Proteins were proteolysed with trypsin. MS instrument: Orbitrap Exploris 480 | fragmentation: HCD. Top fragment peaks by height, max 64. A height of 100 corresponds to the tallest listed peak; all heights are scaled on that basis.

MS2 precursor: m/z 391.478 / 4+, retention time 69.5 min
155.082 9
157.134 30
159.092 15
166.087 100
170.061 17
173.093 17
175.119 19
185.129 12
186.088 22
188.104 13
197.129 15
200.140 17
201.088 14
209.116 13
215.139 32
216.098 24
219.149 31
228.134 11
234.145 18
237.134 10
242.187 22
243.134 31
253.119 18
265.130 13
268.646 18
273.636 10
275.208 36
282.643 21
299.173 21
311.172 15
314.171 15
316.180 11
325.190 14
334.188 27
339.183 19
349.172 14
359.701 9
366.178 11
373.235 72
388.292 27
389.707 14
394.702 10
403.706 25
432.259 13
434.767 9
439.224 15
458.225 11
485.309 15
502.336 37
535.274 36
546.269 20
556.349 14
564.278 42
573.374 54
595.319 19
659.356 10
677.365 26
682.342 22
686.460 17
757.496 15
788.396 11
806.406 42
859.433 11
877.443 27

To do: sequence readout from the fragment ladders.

Precursor m/z 391.478 at 4+ works out to 1561.883 Da neutral mass.

Here is the y series, read from the C-terminus and starting from water plus a proton (19.018):
y2 275.208: +256.190 = a gap consistent with K + K
y3 388.292: +113.084 = L/I
y4 502.336: +114.044 = N
y5 573.374: +71.038 = A
y6 686.460: +113.086 = L/I
y7 757.496: +71.036 = A
Subtract the last y ion from the whole peptide (MH+): 805.39 = unidentified residues

b ladder (N-terminus first), start = proton (1.007):
b2 197.129: +196.122 = a gap that may be P + V (this step gives no order)
b3 334.188: +137.059 = H
b5 564.278: +230.090 = a gap that may be E + T, or M + V (this step gives no order)
b6 677.365: +113.087 = L/I
b7 806.406: +129.041 = E
b8 877.443: +71.037 = A

Together the steps give <gap 196.122>H<gap 230.090>LEALANL<gap 256.190>, with each open stretch written as its mass. Leu and Ile weigh the same, so both are written L.

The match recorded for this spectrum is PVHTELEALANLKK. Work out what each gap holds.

196.122 = PV (calculated 196.121)
230.090 = TE (calculated 230.090)
256.190 = KK (calculated 256.190)
Total: 1561.883 Da calculated, 1561.883 Da from the precursor.

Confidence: very strong, 99%
Fragment annotation: y2 = 275.208, y3 = 388.292, y4 = 502.336, y5 = 573.374, y6 = 686.460, y7 = 757.496, b2 = 197.129, b3 = 334.188, b5 = 564.278, b5 2+ = 282.643, b6 = 677.365, b6 2+ = 339.183, b7 = 806.406, b7 2+ = 403.706, b8 = 877.443, b8 2+ = 439.224, y4-NH3 = 485.309, y5-NH3 = 556.349, y8-H2O 2+ = 434.767, b3-H2O = 316.180, b4-H2O 2+ = 209.116, b5-H2O = 546.269, b5-H2O 2+ = 273.636, b6-H2O = 659.356, b7-H2O = 788.396, b7-H2O 2+ = 394.702, b8-H2O = 859.433, internal AL-CO = 157.134, internal EA-CO = 173.093, internal AL = 185.129, internal AN = 186.088, internal NL-CO = 200.140, internal EA = 201.088, internal EL-CO = 215.139, internal NL = 228.134, internal VH = 237.134, internal LK = 242.187, internal EL = 243.134, internal LAN = 299.173, internal LEA = 314.171